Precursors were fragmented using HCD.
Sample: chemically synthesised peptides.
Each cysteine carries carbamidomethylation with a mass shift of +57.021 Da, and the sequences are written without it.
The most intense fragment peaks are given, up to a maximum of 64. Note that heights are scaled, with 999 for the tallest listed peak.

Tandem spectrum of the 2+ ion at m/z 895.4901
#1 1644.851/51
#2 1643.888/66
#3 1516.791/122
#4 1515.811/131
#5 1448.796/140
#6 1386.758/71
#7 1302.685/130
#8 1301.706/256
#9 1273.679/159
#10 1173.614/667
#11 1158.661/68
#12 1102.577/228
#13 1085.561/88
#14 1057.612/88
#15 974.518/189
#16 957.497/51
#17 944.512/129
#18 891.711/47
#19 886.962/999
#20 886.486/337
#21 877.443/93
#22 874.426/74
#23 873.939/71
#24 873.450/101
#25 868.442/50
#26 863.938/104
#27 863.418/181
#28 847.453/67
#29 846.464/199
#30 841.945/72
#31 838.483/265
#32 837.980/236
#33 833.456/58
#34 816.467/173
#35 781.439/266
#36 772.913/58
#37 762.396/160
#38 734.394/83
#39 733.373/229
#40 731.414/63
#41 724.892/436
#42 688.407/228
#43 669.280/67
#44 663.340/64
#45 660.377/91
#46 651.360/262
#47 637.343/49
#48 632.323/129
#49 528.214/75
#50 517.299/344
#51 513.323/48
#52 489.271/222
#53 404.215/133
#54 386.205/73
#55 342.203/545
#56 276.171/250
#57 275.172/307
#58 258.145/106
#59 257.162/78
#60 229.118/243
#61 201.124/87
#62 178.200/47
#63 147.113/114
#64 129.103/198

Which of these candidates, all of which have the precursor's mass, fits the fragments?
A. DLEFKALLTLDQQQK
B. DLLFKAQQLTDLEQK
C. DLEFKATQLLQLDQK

B: DLLFKAQQLTDLEQK.

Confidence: 99%
Matched peaks:
129.10 → y1-H2O
147.11 → y1
201.12 → a2
229.12 → b2
257.16 → y2-H2O
258.15 → y2-NH3
275.17 → y2
276.17 → int. FK
342.20 → b3
386.21 → y3-H2O
404.22 → y3
489.27 → b4
517.30 → y4
632.32 → y5
637.34 → b11(2+)
651.36 → y11(2+)
688.41 → b6
724.89 → y12(2+)
733.37 → y6
772.91 → y13-NH3(2+)
781.44 → y13(2+)
816.47 → b7
837.98 → y14(2+)
838.48 → y14(2+) isotope
846.46 → y7
886.49 → prec-H2O(2+)
944.51 → b8
957.50 → y8-NH3
974.52 → y8
1057.61 → b9
1085.56 → y9-NH3
1102.58 → y9
1158.66 → b10
1173.61 → y10
1273.68 → b11
1301.71 → y11
1386.76 → b12
1448.80 → y12
1515.81 → b13
1643.89 → b14